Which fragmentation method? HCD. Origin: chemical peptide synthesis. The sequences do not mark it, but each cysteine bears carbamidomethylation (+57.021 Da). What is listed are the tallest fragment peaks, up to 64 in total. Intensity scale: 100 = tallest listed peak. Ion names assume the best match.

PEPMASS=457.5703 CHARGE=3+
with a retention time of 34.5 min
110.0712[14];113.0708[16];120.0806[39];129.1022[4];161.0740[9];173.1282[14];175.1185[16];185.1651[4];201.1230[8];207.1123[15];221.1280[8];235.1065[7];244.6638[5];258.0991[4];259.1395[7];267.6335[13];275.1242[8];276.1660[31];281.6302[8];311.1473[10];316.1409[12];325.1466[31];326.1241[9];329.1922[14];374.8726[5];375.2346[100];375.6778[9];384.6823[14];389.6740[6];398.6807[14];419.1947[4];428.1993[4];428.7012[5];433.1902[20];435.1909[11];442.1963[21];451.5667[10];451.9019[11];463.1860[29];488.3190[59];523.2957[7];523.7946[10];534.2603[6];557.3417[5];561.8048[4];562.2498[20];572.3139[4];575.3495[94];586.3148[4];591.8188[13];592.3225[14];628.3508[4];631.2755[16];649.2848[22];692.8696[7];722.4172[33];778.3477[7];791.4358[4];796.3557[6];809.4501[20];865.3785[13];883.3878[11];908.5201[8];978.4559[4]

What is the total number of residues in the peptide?
A total of 12 residues.

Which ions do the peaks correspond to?
110.0712  imm(H)
120.0806  imm(F)
161.0740  a2
173.1282  int SL-CO
175.1185  y1
201.1230  int SL
207.1123  int SF-CO
235.1065  int SF
244.6638  y4++
259.1395  y2-NH3
275.1242  int HH
276.1660  y2
281.6302  b5++
316.1409  b6-H2O++
325.1466  b6++
326.1241  b3
375.2346  y3
389.6740  b7-H2O++
398.6807  b7++
433.1902  b8-H2O++
435.1909  a4
442.1963  b8++
451.5667  precursor-H2O+++
451.9019  precursor-H2O+++ iso1
463.1860  b4
488.3190  y4
523.2957  y9++
534.2603  a5
557.3417  y5-H2O
562.2498  b5
575.3495  y5
591.8188  y10++
592.3225  y10++ iso1
631.2755  b6-H2O
649.2848  b6
722.4172  y6
778.3477  b7-H2O
791.4358  y7-H2O
796.3557  b7
809.4501  y7
865.3785  b8-H2O
883.3878  b8
908.5201  y8
978.4559  b9-H2O

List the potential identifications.
GMHHVSFSLVTR
Certainty: secure, 99%

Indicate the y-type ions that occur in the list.
y1, y2, y3, y4, y5, y6, y7, y8, y9 and y10.

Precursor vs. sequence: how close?
Calculated m/z: 457.5714; error: -2.5 ppm.

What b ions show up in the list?
b3, b4, b5, b6, b7 and b8.